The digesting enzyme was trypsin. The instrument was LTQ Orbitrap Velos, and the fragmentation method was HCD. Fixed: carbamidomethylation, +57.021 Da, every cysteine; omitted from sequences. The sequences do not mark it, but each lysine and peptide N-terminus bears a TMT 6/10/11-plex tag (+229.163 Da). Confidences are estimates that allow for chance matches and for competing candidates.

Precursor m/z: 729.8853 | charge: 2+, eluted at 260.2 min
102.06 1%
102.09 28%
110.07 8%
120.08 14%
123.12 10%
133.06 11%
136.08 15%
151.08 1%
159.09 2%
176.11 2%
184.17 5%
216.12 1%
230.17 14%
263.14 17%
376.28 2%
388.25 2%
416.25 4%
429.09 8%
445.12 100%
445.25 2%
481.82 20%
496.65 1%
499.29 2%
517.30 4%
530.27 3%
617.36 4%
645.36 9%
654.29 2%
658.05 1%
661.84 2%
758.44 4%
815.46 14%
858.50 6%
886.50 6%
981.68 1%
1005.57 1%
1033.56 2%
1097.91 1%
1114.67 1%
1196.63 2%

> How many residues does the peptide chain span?
Number of residues: 10.

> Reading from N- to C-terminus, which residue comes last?
F = phenylalanine.

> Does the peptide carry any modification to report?
No, nothing to report.

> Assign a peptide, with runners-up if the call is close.
WTQLGAFYPF
Posterior probability: 0.99

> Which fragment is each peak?
y2 at 263.14; b1 at 416.25; b2 at 517.30; b3 at 645.36; b4 at 758.44; b5 at 815.46; b6 at 886.50; b7 at 1033.56; b8 at 1196.63; b2-H2O at 499.29; a1 at 388.25; a3 at 617.36; a6 at 858.50; a7 at 1005.57; immonium F at 120.08; immonium Y at 136.08; immonium W at 159.09; whole tag at 230.17

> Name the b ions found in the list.
b1, b2, b3, b4, b5, b6, b7 and b8.

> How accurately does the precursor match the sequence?
Calculated m/z: 729.8846; error: +1.0 ppm.